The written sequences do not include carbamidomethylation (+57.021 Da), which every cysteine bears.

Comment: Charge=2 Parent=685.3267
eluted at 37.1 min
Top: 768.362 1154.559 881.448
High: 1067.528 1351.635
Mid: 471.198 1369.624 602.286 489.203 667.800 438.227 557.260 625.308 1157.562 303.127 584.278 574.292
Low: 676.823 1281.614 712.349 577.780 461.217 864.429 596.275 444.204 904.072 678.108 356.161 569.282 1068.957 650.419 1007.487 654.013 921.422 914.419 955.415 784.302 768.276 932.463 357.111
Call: SQSWLGSWFGSK
Confidence in the match: strong
Other candidates: -
Mods: none | Calculated monoisotopic mass: 1368.6463 Da | Precursor error: -5.4 ppm | Explained intensity: 74% | Organism: Periconia digitata | Precursor neutral mass: 1368.639 Da
Fragment annotation:
y4	438.227
y7	768.362
y8	881.448
y9	1067.528
y10	1154.559
y10(2+)	577.780
b3	303.127
b4	489.203
b5	602.286
y8-NH3	864.429
b4-H2O	471.198
b5-H2O	584.278
b8-H2O	914.419
a5	574.292
parent-NH3(2+)	676.823

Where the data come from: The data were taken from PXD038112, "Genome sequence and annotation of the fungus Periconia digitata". Sample species: Periconia digitata. Recorded for this sample: strain: Y3 (CNCM I-4278); material: mycelium. Protease used: trypsin. These spectra were measured on timsTOF Pro.